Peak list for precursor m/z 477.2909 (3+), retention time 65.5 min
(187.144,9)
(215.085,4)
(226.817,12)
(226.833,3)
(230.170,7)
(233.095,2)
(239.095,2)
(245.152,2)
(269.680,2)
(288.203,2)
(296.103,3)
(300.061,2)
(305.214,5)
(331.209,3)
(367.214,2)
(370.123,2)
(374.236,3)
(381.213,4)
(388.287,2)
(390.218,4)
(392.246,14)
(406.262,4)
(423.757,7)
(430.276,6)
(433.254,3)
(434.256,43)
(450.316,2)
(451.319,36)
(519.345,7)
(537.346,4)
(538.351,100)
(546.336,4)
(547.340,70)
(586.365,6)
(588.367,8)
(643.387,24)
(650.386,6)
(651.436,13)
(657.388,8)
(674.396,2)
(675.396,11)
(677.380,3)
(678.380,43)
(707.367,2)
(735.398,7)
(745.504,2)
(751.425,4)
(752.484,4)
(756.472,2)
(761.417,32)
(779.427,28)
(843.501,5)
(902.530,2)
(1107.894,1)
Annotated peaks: y1 = 451.319; y2 = 538.351; y2²⁺ = 269.680; y3 = 651.436; y4 = 752.484; b1 = 434.256; b2 = 547.340; b3 = 678.380; b4 = 779.427; b4-H2O = 761.417; a1 = 406.262; a2 = 519.345; a3 = 650.386; int(MT-H2O) = 215.085; int(MT) = 233.095; tag ion = 305.214
Best match: (+304.21)-ELMTISK(+304.21)
Confidence: very strong
Modifications: a TMTpro tag on the N-terminus and a TMTpro tag on K7
Elemental formula: C51[13C]14H114N10[15N]4O18S
Monoisotopic mass: 1428.8507 Da
Share of listed intensity explained: 68%
Bond coverage: 6 of 6

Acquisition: Proteolysis was carried out with trypsin. Spectra from Orbitrap Fusion Lumos.